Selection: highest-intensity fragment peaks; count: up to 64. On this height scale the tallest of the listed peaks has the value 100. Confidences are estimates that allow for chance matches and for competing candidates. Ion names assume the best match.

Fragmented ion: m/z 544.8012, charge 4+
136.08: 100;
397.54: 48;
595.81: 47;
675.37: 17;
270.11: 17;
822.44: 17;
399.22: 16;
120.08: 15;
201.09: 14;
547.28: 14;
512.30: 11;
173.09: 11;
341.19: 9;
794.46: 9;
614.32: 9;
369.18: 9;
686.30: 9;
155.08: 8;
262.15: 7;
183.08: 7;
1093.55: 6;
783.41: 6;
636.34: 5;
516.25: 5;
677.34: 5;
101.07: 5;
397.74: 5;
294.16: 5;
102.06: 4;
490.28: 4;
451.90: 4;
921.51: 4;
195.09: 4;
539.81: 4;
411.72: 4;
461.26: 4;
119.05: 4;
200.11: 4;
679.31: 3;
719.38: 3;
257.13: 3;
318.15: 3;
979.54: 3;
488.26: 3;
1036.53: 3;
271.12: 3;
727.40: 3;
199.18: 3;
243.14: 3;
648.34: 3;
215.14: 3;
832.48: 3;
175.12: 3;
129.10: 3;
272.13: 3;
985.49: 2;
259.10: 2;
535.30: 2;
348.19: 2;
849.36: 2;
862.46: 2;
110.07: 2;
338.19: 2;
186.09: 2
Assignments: y4 = 348.19, y8 = 794.46, y8++ = 397.74, y10 +GQ = 979.54, y10++ = 490.28, y11++ +V = 539.81, b5 = 614.32, b6 +I = 727.40, b8 +EE = 985.49, y1-H2O = 129.10, immonium Q = 101.07, immonium E = 102.06, immonium H = 110.07
Leading candidate: MRPTQIEEIVGQPHLVGSGK (fairly confident, 90%)
Formula: C94H158N28O29S
Monoisotopic mass: 2175.1470 Da
Mass error: +13.2 ppm
Bonds covered: 7 of 19
Residues the ladder does not order: M1-Q5, G11-Q12, P13-V16, G17-K20

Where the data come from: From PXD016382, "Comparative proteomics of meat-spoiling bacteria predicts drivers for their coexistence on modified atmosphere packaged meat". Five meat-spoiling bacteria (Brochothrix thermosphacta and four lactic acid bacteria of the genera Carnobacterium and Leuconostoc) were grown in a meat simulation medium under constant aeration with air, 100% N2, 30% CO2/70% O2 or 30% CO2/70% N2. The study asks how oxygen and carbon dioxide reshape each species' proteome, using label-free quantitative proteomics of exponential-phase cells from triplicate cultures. Conditions of this sample: material: bacterial cells; medium: meat simulation medium; time: exponential growth phase. Protease for the digest: trypsin. Peptides were fragmented with HCD and the spectra were recorded on Q Exactive HF-X.